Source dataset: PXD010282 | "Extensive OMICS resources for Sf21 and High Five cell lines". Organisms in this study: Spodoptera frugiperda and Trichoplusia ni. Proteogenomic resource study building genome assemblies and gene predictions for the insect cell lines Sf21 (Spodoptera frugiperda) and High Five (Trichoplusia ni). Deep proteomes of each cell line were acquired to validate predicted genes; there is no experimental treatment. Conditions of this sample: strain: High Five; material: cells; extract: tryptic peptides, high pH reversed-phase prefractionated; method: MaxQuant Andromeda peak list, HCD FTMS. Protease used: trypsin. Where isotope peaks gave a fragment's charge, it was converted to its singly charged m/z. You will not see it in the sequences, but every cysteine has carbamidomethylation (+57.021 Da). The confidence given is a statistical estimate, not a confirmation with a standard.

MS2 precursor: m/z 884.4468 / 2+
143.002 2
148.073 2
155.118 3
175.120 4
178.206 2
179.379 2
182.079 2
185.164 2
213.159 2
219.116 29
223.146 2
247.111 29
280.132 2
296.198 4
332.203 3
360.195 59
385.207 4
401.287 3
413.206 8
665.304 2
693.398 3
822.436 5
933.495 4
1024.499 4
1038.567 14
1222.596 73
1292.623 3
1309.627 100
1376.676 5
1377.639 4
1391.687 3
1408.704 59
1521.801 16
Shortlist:
1. M(ox)VLVSPTSDEYELLR (prob. 0.99)
Modifications: oxidation on M1 | Molecular formula: C77H126N18O27S | Monoisotopic mass: 1766.8761 Da | Share of listed intensity explained: 83% | Source protein: GTP-binding protein 1 (LOC113504522, A0A7E5WPH0) | Residues: 34-48 | Precursor neutral mass: 1766.879 Da
Peak identities:
175.120 → y1
185.164 → internal VL-CO
213.159 → internal VL
219.116 → a2
247.111 → b2
296.198 → b3-CH4SO
332.203 → a3
360.195 → b3
385.207 → internal VSPT
401.287 → y3
693.398 → y5
822.436 → y6
1024.499 → y8
1222.596 → y10
1309.627 → y11
1408.704 → y12